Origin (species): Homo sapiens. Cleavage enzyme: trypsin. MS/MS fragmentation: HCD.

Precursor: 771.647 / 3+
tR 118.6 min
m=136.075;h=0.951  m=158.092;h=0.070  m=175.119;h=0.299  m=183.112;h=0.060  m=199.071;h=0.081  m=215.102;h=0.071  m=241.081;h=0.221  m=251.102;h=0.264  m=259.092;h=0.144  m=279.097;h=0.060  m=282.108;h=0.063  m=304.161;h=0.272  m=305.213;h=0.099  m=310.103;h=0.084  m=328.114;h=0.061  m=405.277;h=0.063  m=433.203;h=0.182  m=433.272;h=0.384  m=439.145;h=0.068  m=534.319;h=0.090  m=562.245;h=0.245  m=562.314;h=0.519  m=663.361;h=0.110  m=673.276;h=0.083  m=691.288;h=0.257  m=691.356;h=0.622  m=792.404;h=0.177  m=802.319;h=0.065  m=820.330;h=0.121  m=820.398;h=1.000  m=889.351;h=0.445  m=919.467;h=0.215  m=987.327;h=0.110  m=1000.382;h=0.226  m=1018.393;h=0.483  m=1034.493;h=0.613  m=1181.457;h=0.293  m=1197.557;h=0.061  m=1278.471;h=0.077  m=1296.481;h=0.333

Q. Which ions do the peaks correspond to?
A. 136.075 immonium Y; 158.092 y1-NH3; 175.119 y1; 215.102 int(VD); 241.081 int(EE-H2O); 251.102 int(DY-CO); 259.092 int(EE); 279.097 int(DY); 304.161 y2; 305.213 cleaved tag; 405.277 a1; 433.203 y3; 433.272 b1; 534.319 a2; 562.245 y4; 562.314 b2; 663.361 a3; 673.276 y5-H2O; 691.288 y5; 691.356 b3; 792.404 a4; 802.319 y6-H2O; 820.330 y6; 820.398 b4; 889.351 y7-H3PO4; 919.467 b5; 987.327 y7; 1018.393 y8-H3PO4; 1034.493 b6; 1181.457 y9-H3PO4; 1197.557 b7; 1296.481 y10-H3PO4

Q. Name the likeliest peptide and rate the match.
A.
#1 [+304.2071]-QEEEVDYES[+79.9663]EEEEER [near certain]

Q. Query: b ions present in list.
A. b1, b2, b3, b4, b5, b6 and b7.

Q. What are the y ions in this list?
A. y1, y2, y3, y4, y5, y6 and y7.

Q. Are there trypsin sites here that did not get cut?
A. None were missed.